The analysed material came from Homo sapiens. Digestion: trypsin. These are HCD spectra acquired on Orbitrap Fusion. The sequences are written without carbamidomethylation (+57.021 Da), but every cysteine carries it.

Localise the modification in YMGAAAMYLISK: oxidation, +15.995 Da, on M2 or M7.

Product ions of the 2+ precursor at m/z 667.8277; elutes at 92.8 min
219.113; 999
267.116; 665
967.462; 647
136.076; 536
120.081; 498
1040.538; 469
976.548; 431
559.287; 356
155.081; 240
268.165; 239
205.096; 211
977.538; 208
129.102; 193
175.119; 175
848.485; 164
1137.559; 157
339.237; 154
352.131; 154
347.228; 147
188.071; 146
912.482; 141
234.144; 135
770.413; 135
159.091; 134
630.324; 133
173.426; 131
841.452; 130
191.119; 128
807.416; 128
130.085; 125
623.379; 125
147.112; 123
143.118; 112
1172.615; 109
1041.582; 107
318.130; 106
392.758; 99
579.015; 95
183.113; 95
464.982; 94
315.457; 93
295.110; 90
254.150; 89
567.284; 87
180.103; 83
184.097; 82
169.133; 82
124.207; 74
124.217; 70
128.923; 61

The residue carrying it is M7: YMGAAAM[Oxidation]YLISK. Putting the modification on M7 matches b3 at 352.131, y8 at 912.482 and y10 at 1040.538; putting it on M2 does not.

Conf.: very high, 99%
Annotated peaks: 147.112 -> y1, 234.144 -> y2, 347.228 -> y3, 623.379 -> y5, 770.413 -> y6, 841.452 -> y7, 912.482 -> y8, 1040.538 -> y10, 295.110 -> b2, 352.131 -> b3, 129.102 -> y1-H2O, 130.085 -> y1-NH3, 848.485 -> y8-CH4SO, 976.548 -> y10-CH4SO, 267.116 -> a2, 136.076 -> immonium Y